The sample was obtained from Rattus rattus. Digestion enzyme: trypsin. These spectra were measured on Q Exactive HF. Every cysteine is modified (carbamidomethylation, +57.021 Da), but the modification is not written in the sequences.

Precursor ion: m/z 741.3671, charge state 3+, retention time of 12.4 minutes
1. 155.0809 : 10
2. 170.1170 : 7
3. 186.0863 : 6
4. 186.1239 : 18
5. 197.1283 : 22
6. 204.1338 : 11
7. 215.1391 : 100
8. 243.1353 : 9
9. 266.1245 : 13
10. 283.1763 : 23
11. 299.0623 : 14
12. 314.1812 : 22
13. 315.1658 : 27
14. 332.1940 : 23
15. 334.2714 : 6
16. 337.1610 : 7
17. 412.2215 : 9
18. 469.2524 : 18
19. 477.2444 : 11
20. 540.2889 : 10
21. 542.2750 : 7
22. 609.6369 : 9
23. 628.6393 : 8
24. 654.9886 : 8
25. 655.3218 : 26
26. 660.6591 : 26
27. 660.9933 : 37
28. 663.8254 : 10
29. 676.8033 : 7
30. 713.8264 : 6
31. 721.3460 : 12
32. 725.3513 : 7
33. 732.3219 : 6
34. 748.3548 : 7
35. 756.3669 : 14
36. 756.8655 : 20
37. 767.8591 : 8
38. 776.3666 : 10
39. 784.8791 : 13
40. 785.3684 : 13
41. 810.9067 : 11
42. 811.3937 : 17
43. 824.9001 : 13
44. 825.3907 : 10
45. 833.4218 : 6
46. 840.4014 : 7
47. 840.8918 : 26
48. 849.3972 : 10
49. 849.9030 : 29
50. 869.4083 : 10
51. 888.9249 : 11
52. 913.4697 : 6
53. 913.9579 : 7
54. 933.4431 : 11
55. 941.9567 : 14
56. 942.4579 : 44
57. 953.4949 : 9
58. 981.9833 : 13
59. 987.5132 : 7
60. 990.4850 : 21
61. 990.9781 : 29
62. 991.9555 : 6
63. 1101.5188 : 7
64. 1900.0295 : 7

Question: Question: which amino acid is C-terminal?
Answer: Lysine, i.e. K.

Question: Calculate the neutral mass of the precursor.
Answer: The calculation (m/z − 1.00728) × 3 returns 2221.079 Da.

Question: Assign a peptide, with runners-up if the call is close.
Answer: {"ELPGKEGNRVDASSQNAHQGK": "very strong, 99%"}

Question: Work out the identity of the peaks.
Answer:
- y2, 204.1338
- y3, 332.1940
- y4, 469.2524
- y5, 540.2889
- y8, 869.4083
- y14++, 756.3669
- y16++, 849.3972
- y18++, 941.9567
- y19++, 990.4850
- y19+++, 660.6591
- b2, 243.1353
- b15++, 784.8791
- y2-H2O, 186.1239
- y3-H2O, 314.1812
- y3-NH3, 315.1658
- y16-H2O++, 840.4014
- y16-NH3++, 840.8918
- y18-NH3++, 933.4431
- y19-NH3++, 981.9833
- b15-NH3++, 776.3666
- a2, 215.1391
- int PGK, 283.1763
- int AHQ, 337.1610
- int PGKE, 412.2215
- y19+++ isotope, 660.9933
- y14++ isotope, 756.8655
- y19++ isotope, 990.9781